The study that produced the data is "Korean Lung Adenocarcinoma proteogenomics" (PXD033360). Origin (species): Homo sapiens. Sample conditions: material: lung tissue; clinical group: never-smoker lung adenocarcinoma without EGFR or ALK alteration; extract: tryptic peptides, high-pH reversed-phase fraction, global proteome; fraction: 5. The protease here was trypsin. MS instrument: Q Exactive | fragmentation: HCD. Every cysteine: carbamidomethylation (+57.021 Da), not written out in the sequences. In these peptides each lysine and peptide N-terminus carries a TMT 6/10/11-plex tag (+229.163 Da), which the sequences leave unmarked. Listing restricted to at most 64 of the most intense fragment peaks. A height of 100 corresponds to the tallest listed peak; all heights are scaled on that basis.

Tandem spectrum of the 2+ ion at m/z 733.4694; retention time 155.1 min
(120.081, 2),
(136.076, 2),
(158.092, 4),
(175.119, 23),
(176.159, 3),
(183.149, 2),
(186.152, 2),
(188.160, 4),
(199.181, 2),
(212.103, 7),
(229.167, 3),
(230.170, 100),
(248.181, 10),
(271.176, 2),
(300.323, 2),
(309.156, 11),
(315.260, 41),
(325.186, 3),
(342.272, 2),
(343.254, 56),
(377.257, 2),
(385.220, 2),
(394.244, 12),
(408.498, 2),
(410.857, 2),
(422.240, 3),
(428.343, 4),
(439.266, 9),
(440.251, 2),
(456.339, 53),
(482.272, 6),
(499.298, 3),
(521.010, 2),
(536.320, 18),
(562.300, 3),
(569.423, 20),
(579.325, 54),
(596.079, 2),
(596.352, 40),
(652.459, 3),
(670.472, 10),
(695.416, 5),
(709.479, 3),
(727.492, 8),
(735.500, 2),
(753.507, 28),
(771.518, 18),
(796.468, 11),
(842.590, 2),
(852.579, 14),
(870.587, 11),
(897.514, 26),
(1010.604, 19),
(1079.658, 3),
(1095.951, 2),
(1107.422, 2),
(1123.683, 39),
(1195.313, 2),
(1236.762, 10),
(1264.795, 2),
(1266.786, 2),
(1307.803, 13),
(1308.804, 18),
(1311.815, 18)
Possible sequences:
1. ILITTVPPNLR	99%
Modified residues: only the fixed ones | Elemental formula: C65[13C]4H121N16[15N]O17 | Precursor error: +0.8 ppm | Cleavages seen: 8 of 10 | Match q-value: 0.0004 | Protein: Interleukin enhancer-binding factor 2 (ILF2, Q12905) | Residues: 175-185 | Organism: Homo sapiens | Precursor neutral mass: 1464.924 Da
Matched peaks: 175.119 = y_1 +R, 499.298 = y_4 +PNL, 596.352 = y_5 +P, 695.416 = y_6 +V, 796.468 = y_7 +T, 897.514 = y_8 +T, 1010.604 = y_9 +I, 1123.683 = y_10 +L, 343.254 = b_1 +I, 456.339 = b_2 +L, 569.423 = b_3 +I, 670.472 = b_4 +T, 771.518 = b_5 +T, 870.587 = b_6 +V, 158.092 = y_1-NH3, 271.176 = y_2-NH3, 385.220 = y_3-NH3, 482.272 = y_4-NH3, 579.325 = y_5-NH3, 652.459 = b_4-H2O, 753.507 = b_5-H2O, 852.579 = b_6-H2O, 315.260 = a_1, 428.343 = a_2, 842.590 = a_6, 212.103 = PN internal, 309.156 = PPN internal, 325.186 = PNL internal, 422.240 = PPNL internal, 230.170 = whole tag